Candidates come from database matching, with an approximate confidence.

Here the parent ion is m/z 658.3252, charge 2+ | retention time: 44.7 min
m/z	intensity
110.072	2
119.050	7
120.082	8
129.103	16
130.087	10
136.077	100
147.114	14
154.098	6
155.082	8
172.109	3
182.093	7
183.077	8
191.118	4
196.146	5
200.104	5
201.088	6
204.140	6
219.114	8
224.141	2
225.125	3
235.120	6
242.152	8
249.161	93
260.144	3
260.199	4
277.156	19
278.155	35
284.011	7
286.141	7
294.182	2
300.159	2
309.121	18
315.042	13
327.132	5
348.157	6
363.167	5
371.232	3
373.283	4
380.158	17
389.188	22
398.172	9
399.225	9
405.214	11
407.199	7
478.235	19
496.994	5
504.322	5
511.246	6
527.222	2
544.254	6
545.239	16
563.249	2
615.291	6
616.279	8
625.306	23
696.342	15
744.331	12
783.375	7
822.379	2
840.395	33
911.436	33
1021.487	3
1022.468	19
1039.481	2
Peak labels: 147.114 [y1]; 278.155 [y2]; 407.199 [y3]; 478.235 [y4]; 625.306 [y5]; 696.342 [y6]; 783.375 [y7]; 840.395 [y8]; 911.436 [y9]; 277.156 [b2]; 405.214 [b3]; 129.103 [y1-H2O]; 130.087 [y1-NH3]; 260.144 [y2-H2O]; 389.188 [y3-H2O]; 822.379 [y8-H2O]; 1021.487 [y10-H2O]; 1022.468 [y10-NH3]; 511.246 [y10-H2O^2]; 249.161 [a2]; 172.109 [int. QA-CO]; 183.077 [int. AE-H2O]; 191.118 [int. AF-CO]; 200.104 [int. QA]; 201.088 [int. AE]; 219.114 [int. AF]; 242.152 [int. LQ]; 348.157 [int. FAE]; 363.167 [int. GSAF]; 120.082 [imm(F)]; 136.077 [imm(Y)]
Best match: YLQAGSAFAEMK
Conf.: 99%
Alternative assignments: none
Elemental formula: C59H90N14O18S
Theoretical neutral mass: 1314.6278 Da
Mass error: +6.1 ppm
Share of listed intensity explained: 72%
Bond coverage: 10 of 11
Protein: Polyunsaturated fatty acid lipoxygenase ALOX15B (ALOX15B, O15296)
Organism: Homo sapiens
Order taken from the database: Y1-L2

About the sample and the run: Sampled organism(s): Homo sapiens. Precursor fragmentation: HCD.